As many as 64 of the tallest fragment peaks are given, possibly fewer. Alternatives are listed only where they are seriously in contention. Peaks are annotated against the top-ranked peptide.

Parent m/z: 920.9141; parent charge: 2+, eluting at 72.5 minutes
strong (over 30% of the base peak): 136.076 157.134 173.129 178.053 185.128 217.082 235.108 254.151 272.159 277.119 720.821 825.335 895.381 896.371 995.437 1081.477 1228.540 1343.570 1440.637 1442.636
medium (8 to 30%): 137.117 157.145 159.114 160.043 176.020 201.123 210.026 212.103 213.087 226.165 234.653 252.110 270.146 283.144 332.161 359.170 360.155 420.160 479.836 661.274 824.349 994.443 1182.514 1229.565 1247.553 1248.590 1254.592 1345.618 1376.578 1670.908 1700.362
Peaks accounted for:
mz,ion
661.27,y5
824.35,y6 +Y
895.38,y7 +A
994.44,y8 +V
1081.48,y9 +S
1228.54,y10 +F
185.13,b2 +AI
157.13,a2
272.16,a3
332.16,internal PSF
136.08,immonium Y
Proposed peptides:
  AIDEPSFSVAYANMC(+57.02)R(+10.01): fairly confident
Modified residues: carbamidomethylation on C15 and a heavy SILAC label on R16
Precursor mass error: -1.2 ppm
Cleavages seen: 7 of 15
Protein: Eukaryotic translation initiation factor 4 gamma 3 (EIF4G3, O43432)
Observed mass: 1839.814 Da
Order not shown by the fragments: A1-I2, D3-S6, A12-R16

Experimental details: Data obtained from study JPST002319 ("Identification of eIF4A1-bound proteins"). The sample material stems from Homo sapiens. Conditions of this sample: strain: HEK293; material: cells; extract: streptavidin pulldown; silac mix: light naive cells vs heavy SBP-tagged eIF4A1-expressing cells. Digestion protease: trypsin. The peptides were measured on Q Exactive.